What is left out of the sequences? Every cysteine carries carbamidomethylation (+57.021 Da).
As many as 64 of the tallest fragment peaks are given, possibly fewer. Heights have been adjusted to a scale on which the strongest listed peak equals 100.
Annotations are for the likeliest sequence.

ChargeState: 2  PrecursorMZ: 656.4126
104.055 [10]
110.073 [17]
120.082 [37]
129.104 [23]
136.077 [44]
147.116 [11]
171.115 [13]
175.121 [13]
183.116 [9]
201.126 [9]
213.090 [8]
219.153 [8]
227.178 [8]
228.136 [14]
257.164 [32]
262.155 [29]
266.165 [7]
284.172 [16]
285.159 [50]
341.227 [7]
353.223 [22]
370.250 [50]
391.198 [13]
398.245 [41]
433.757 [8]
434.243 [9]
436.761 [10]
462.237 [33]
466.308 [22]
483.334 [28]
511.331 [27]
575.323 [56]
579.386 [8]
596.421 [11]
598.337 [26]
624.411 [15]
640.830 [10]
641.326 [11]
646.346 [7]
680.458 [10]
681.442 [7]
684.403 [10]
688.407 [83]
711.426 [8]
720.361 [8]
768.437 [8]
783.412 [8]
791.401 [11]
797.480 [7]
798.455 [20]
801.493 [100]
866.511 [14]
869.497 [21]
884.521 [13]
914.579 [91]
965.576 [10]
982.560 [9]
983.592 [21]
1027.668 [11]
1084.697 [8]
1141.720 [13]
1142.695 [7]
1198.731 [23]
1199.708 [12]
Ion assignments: 171.12 b2, 175.12 y1, 227.18 int(LL), 228.14 b3, 257.16 a4, 262.16 y2, 285.16 b4, 370.25 a5, 391.20 y3, 398.25 b5, 462.24 y4, 483.33 a6, 511.33 b6, 575.32 y5, 596.42 a7, 624.41 b7, 688.41 y6, 801.49 y7, 914.58 y8, 1027.67 y9, 1084.70 y10, 1198.73 y12
Candidate sequences:
  LGGGLLLLLAESR (0.99)
Mods: none | Molecular formula: C59H106N16O17 | Error: +14.1 ppm | Intensity explained: 58% | Bonds covered: 12 of 12 | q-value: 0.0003 | From protein: Surfeit locus protein 4 (SURF4, O15260) | Species: Homo sapiens | Specificity: one end was not made by the enzyme | Residues the ladder does not order: none

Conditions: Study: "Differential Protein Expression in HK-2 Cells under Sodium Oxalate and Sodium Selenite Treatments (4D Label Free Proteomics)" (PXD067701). Organism(s): Homo sapiens. The sample: strain: HK-2; material: cells; treatment: sodium oxalate. Enzyme: trypsin. Mass spectrometer Q Exactive, fragmentation HCD.